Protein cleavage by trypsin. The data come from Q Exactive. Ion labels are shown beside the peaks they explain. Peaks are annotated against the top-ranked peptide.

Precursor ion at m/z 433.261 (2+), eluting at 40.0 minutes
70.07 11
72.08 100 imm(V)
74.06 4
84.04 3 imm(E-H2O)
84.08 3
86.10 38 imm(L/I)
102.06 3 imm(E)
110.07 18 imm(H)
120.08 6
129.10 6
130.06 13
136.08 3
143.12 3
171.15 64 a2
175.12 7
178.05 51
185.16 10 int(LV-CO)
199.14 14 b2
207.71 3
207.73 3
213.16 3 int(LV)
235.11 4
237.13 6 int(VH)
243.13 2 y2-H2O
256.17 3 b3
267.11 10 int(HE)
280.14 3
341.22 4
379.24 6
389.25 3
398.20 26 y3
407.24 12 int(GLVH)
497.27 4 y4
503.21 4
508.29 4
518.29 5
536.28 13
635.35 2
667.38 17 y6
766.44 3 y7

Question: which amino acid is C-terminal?
Leucine or isoleucine (L/I).

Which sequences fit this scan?
1. VVGLVHEL | very high, 98%

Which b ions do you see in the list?
b2 and b3.

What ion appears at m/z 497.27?
m/z 497.27 corresponds to y4, i.e. the last 4 residues (VHEL), charge 1+.

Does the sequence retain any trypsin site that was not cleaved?
It has none.

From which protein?
Uroporphyrinogen decarboxylase (hemE, A0A9R0NV03), residues 349 to 356.